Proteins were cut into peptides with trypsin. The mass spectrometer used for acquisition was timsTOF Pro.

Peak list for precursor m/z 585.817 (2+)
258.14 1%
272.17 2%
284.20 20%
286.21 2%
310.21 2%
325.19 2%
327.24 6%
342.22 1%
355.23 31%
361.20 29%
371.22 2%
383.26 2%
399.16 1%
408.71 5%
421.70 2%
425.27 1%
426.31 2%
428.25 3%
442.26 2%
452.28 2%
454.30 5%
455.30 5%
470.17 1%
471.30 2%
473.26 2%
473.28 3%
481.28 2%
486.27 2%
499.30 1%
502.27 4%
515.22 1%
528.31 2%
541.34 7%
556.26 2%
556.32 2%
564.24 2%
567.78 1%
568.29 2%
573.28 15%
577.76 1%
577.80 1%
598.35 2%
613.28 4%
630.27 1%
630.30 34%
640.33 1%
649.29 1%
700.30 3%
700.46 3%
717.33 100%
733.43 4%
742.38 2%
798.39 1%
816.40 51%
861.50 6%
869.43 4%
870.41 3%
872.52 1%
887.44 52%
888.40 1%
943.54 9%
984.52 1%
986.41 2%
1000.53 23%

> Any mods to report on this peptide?
No modifications to list.

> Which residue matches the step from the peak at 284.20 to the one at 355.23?
Peak-to-peak difference 71.03; matches alanine (A), residue mass 71.04.

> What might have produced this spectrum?
AVIAVSGPDWR
Match probability: 99%

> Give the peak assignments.
258.14 (internal-AVS), 284.20 (b3+), 355.23 (b4+), 361.20 (y2+), 408.71 (y7++), 426.31 (a5+), 454.30 (b5+), 541.34 (b6+), 556.26 (y4-NH3+), 573.28 (y4+), 598.35 (b7+), 613.28 (y5-NH3+), 630.30 (y5+), 700.30 (y6-NH3+), 717.33 (y6+), 798.39 (y7-H2O+), 816.40 (y7+), 869.43 (y8-H2O+), 870.41 (y8-NH3+), 887.44 (y8+), 1000.53 (y9+)

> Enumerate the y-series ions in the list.
y2, y4, y5, y6, y7, y8 and y9.

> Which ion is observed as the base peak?
The signal at m/z 717.33 corresponds to y6+, namely the last 6 residues (SGPDWR), charge 1+.